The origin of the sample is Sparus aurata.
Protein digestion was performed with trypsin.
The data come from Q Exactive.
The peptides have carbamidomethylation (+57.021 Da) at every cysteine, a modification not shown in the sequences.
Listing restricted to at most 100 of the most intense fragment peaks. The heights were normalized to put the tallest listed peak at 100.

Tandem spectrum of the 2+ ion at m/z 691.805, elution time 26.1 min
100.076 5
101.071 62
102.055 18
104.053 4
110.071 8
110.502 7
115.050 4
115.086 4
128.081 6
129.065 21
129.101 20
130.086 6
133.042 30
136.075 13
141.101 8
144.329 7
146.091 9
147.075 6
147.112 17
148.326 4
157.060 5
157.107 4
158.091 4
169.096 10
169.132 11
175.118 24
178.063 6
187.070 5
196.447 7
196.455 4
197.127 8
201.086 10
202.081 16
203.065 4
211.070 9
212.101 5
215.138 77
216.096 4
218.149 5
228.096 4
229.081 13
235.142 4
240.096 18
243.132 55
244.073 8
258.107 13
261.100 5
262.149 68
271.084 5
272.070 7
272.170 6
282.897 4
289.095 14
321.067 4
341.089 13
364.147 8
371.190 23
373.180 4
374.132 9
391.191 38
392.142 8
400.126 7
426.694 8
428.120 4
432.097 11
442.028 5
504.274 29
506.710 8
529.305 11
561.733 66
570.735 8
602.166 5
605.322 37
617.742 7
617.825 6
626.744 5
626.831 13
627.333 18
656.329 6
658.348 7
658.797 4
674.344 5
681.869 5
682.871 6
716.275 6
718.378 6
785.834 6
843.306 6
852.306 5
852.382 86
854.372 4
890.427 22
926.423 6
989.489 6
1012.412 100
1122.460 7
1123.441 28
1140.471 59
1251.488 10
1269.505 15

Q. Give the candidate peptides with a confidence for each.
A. IEQCCSTLESR
Conf.: high

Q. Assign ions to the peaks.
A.
1012.412 → y8
852.382 → y7
215.138 → a2
262.149 → y2
561.733 → y9-H2O++
101.071 → imm(Q)
1140.471 → y9
243.132 → b2
391.191 → y3
605.322 → y5
133.042 → imm(C(cam))
504.274 → y4
1123.441 → y9-NH3
175.118 → y1
371.190 → b3
102.055 → imm(E)
240.096 → internal EQ-H2O
1269.505 → y10
289.095 → internal QC
258.107 → internal EQ
570.735 → y9++
506.710 → y8++
426.694 → y7++
1122.460 → y9-H2O
626.744 → y10-NH3++
261.100 → internal QC-CO
674.344 → y6-H2O
321.067 → internal CC
157.107 → y1-H2O
373.180 → y3-H2O
158.091 → y1-NH3

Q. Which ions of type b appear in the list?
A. b2 and b3.

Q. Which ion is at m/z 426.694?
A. The ion y7++ gives the peak at m/z 426.694; it corresponds to the last 7 residues (CSTLESR), charge 2+.

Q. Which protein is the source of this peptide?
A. Microtubule actin crosslinking factor 1 (MACF1, A0A671XC21), residues 4225 to 4235.